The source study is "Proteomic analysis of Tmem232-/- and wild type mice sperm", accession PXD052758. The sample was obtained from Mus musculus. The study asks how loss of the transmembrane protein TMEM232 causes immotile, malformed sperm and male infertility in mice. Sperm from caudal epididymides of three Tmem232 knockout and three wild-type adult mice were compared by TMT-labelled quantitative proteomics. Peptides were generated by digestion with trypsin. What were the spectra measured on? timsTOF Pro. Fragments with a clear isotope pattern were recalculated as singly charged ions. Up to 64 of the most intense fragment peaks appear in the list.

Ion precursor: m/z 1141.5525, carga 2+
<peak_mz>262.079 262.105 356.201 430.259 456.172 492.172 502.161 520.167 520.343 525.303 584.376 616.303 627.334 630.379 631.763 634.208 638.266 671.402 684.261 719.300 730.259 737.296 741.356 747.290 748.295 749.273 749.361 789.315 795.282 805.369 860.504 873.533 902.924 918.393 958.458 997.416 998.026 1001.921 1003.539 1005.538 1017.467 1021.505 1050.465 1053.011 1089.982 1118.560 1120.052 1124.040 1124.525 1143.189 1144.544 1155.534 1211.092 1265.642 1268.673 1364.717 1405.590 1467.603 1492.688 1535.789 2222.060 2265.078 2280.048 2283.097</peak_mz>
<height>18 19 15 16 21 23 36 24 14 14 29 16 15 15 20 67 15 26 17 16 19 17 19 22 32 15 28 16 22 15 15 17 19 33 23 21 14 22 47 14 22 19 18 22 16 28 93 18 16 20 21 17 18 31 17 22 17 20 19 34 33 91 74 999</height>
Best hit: C(+57.02)ETENIK(+43.01)VFDGSSTSGPLLGK - 0.40
Neutral mass: 2281.090 Da
Matched peaks:
- 634.208: b5+
- 1003.539: y11+
- 502.161: b4-H2O+
- 1535.789: y15+
- 918.393: b7+
- 1265.642: y13+
- 584.376: y6+
- 1118.560: y12+
- 671.402: y7+
- 520.167: b4+
- 492.172: a4+
- 747.290: b6+
- 1017.467: b8+
- 1053.011: y20-NH3++
- 1364.717: y14+
- 631.763: b10-NH3++
- 730.259: b6-NH3+
- 262.079: a2+
- 1405.590: b12-H2O+
- 719.300: a6+